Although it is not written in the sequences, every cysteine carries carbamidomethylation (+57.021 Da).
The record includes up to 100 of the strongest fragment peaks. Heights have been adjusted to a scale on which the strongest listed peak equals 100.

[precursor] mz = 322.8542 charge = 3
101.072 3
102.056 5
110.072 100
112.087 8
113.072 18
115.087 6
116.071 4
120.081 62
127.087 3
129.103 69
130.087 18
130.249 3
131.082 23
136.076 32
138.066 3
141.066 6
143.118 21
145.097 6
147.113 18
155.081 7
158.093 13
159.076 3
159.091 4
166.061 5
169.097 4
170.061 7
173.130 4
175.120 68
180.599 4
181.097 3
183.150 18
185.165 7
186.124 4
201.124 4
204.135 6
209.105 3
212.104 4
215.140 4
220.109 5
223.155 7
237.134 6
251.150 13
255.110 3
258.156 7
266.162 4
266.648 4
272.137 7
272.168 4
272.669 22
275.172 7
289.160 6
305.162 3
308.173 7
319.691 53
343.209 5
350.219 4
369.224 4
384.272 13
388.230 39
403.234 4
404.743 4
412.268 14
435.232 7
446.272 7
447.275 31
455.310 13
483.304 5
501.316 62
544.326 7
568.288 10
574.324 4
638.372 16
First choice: GTAVHLVNR
Match confidence: 0.99
Elemental formula: C41H71N15O12
Mass error: +0.1 ppm
Matched intensity: 46%
Cleavages seen: 7 of 8
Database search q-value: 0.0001
Neutral mass: 965.541 Da
Residues the ladder does not order: G1-T2
Identified fragments: immonium H at 110.072, immonium R-NH3 at 112.087, a2 at 131.082, b2-H2O at 141.066, y1-NH3 at 158.093, b2 at 159.076, y1 at 175.120, b3-H2O at 212.104, int(HL-CO) at 223.155, int(VH) at 237.134, int(HL) at 251.150, y2-NH3 at 272.137, y2 at 289.160, int(AVH) at 308.173, y5++ at 319.691, int(VHL) at 350.219, y6++ at 369.224, y3 at 388.230, y7++ at 404.743, y4-H2O at 483.304, y4 at 501.316, y5 at 638.372

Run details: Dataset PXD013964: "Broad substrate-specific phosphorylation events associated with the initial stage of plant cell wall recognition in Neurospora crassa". Source species: Neurospora crassa. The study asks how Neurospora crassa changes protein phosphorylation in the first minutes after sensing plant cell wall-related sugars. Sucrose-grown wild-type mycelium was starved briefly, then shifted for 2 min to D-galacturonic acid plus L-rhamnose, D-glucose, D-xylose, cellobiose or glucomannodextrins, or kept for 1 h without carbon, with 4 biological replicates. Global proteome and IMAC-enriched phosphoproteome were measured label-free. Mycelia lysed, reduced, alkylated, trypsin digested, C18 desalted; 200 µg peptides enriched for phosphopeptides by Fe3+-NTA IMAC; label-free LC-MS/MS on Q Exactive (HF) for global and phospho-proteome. The proteins were cleaved with trypsin.